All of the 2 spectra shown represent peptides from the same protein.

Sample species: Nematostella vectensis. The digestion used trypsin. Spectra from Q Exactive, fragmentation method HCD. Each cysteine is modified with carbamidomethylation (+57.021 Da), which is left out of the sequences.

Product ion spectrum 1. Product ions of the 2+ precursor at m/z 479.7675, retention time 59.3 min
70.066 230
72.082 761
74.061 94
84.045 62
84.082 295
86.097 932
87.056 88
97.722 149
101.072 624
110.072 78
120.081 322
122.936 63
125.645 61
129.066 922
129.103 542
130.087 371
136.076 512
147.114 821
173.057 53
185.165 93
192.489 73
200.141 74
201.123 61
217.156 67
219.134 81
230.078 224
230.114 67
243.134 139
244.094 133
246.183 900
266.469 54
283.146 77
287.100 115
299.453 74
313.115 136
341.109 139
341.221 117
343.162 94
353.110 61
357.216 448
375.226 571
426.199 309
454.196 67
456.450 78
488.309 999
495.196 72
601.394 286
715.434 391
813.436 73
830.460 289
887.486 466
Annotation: 147.114: y1, 246.183: y2, 375.226: y3, 488.309: y4, 601.394: y5, 715.434: y6, 830.460: y7, 887.486: y8, 129.066: b2, 244.094: b3, 129.103: y1-18, 130.087: y1-17, 357.216: y3-18, 813.436: y7-17, 341.109: b4-17, 454.196: b5-17, 101.072: a2, 173.057: int. GD, 230.078: int. DN, 243.134: int. LE, 287.100: int. GDN, 341.221: int. NLL, 343.162: int. DNL, 72.082: imm V, 84.045: imm E-18, 84.082: imm K-17, 86.097: imm L/I, 87.056: imm N
Match: AGDNLLEVK, confident, 99%

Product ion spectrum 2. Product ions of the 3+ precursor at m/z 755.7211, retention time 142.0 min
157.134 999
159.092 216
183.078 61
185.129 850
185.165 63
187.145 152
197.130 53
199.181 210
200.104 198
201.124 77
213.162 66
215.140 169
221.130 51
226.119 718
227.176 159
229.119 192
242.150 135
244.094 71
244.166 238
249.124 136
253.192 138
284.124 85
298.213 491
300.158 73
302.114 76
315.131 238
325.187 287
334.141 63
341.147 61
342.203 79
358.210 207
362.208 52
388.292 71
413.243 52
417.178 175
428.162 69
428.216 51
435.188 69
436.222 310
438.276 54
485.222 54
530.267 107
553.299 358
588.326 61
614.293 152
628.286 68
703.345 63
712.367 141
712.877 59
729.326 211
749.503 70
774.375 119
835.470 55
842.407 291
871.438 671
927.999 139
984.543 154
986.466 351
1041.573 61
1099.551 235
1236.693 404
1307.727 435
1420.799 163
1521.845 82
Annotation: 244.166: y2, 358.210: y3, 703.345: y6, 871.438: y8, 436.222: y8^2, 986.466: y9, 1099.551: y10, 712.367: y13^2, 200.104: b2, 315.131: b3, 614.293: b5, 729.326: b6, 842.407: b7, 485.222: y9-17^2, 183.078: b2-17, 284.124: int. DPA, 325.187: int. PQV, 342.203: int. LDI, 417.178: int. ADMV, 438.276: int. IPQV, 553.299: int. PQVLD, 159.092: imm W
Match: AQDWLDIPQVLDPADMVNPK, confident, 99%

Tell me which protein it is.
Calponin-homology (CH) domain-containing protein (NEMVEDRAFT_v1g239614, A7RNL3).